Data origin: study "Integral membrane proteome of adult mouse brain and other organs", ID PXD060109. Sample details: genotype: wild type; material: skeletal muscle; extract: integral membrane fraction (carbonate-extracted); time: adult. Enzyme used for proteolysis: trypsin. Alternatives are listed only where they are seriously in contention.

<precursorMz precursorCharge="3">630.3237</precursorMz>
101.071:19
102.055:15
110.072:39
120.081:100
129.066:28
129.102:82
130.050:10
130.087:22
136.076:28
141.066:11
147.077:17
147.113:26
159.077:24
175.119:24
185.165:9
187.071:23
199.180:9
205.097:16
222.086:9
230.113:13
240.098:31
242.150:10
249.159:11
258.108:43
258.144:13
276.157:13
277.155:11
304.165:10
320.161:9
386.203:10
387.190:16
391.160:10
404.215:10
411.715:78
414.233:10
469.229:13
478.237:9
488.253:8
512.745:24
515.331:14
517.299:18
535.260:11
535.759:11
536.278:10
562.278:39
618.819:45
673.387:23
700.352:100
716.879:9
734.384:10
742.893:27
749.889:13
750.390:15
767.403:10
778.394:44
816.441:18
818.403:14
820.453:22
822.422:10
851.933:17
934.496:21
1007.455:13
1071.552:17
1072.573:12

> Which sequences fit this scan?
#1 [Formyl]-TQFGDKIHNFGVIQEK 85%
#2 T[Formyl]QFGDKIHNFGVIQEK 5%
These differ only in where the modification sits.

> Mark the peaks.
147.113  y1
276.157  y2
404.215  y3
517.299  y4
673.387  y6
820.453  y7
934.496  y8
1071.552  y9
536.278  y9++
742.893  y13++
816.441  y14++
130.050  b1
258.108  b2
818.403  b7
478.237  b8++
535.260  b9++
129.102  y1-H2O
130.087  y1-NH3
258.144  y2-H2O
386.203  y3-H2O
387.190  y3-NH3
240.098  b2-H2O
469.229  b8-H2O++
734.384  b13-H2O++
102.055  a1
230.113  a2
205.097  internal-FG
242.150  internal-IQ
304.165  internal-FGV
414.233  internal-GDKI
101.071  imm(Q)
110.072  imm(H)
120.081  imm(F)
535.759  b9++ M+1